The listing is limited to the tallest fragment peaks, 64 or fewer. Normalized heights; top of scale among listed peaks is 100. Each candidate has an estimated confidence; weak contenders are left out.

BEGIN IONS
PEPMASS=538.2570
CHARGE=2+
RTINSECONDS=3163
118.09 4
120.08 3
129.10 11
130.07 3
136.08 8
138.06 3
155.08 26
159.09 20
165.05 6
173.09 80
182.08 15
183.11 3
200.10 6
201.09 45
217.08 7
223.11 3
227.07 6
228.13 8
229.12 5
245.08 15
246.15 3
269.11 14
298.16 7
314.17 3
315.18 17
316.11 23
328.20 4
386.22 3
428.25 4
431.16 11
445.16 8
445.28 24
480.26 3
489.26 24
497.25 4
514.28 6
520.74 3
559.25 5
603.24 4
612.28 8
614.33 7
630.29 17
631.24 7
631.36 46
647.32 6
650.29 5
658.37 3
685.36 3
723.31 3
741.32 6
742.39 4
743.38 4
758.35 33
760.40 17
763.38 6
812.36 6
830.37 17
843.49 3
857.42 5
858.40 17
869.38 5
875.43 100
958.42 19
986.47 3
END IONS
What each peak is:
* 118.09 = y1
* 159.09 = imm W
* 173.09 = a2
* 200.10 = int AQ
* 201.09 = b2
* 217.08 = int ED-CO
* 227.07 = int ED-H2O
* 228.13 = y2-H2O
* 229.12 = y2-NH3
* 245.08 = int ED
* 246.15 = y2
* 315.18 = int WK
* 316.11 = b3
* 328.20 = int KAQ
* 386.22 = int WKA
* 428.25 = y4-NH3
* 431.16 = int DEW
* 445.16 = b4
* 445.28 = y4
* 514.28 = int WKAQ
* 559.25 = int DEWK
* 603.24 = a5
* 614.33 = y5-NH3
* 631.24 = b5
* 631.36 = y5
* 741.32 = b6-H2O
* 742.39 = y6-H2O
* 760.40 = y6
* 812.36 = b7-H2O
* 830.37 = b7
* 857.42 = y7-H2O
* 858.40 = y7-NH3
* 875.43 = y7
* 958.42 = b8
Top candidate: AEDEWKAQV [99%]
Molecular formula: C47H70N12O17 | Precursor mass error: +1.2 ppm | Explained intensity: 70% | Backbone bonds with an ion: 6 of 8 | Source protein: Nuclear mitotic apparatus protein 1 (NUMA1, Q14980) | Protein positions: 1205-1213 | Measured neutral mass: 1074.499 Da | Order not fixed by the main ion series: A1-E2, K6-A7

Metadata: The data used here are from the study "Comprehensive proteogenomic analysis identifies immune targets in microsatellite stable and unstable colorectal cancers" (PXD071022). The specimen is from Homo sapiens. Sample details: material: primary tumor tissue (large intestine); clinical group: mucinous adenocarcinoma; extract: HLA class I peptides (W6/32 immunoprecipitation). Protease digestion: not performed. Acquired on Orbitrap Ascend.